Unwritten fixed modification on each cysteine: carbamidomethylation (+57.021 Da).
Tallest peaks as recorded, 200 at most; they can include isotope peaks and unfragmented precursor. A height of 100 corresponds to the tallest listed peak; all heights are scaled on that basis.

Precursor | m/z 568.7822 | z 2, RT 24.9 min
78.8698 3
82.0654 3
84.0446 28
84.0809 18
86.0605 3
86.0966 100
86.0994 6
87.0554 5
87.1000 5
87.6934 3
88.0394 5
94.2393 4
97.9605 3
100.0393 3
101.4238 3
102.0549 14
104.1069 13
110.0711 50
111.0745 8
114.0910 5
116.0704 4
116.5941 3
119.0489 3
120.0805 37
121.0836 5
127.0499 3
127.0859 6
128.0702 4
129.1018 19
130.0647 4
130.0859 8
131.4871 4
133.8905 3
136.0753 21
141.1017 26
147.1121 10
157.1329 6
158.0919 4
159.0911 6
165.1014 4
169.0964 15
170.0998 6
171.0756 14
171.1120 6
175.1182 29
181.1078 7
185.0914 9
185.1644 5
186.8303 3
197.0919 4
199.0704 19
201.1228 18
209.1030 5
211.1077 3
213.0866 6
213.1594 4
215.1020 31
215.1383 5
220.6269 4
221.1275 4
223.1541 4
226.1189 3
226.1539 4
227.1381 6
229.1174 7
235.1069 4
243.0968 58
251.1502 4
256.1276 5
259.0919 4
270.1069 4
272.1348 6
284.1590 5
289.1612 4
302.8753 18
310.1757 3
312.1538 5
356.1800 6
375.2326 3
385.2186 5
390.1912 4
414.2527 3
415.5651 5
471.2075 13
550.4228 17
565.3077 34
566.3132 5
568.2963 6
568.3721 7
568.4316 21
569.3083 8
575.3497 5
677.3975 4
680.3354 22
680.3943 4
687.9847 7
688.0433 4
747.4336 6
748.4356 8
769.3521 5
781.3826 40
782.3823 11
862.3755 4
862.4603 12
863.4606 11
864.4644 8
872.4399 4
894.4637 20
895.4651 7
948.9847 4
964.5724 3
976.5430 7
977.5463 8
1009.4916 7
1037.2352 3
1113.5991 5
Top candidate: [Delta:H(2)C(2)]-TDLTDYLNR
Assignment confidence: 85%
Runners-up: another sequence or form 15%
Modified residues: an acetaldehyde adduct on the N-terminus
Precursor error: -1.0 ppm
Share of listed intensity explained: 37%
Bond coverage: 7 of 8
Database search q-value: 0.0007
Protein's organism: Mus musculus
What each peak is: 86.0966 -> imm(L/I); 87.0554 -> imm(N); 87.1000 -> imm(L/I) iso1; 88.0394 -> imm(D); 128.0702 -> b(1)+; 136.0753 -> imm(Y); 158.0919 -> y(1)-NH3+; 175.1182 -> y(1)+; 215.1020 -> a(2)+; 243.0968 -> b(2)+; 272.1348 -> y(2)-NH3+; 289.1612 -> y(2)+; 356.1800 -> b(3)+; 385.2186 -> y(3)-NH3+; 565.3077 -> y(4)+; 566.3132 -> y(4)+ iso1; 680.3354 -> y(5)+; 781.3826 -> y(6)+; 782.3823 -> y(6)+ iso1; 894.4637 -> y(7)+; 895.4651 -> y(7)+ iso1; 1009.4916 -> y(8)+

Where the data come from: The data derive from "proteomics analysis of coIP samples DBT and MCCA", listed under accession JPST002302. Sampled organism(s): Mus musculus. Sample conditions: treatment: anti-MCCA antibody pull-down. The proteins underwent trypsin digestion. Instrument: Q Exactive; fragmentation: HCD.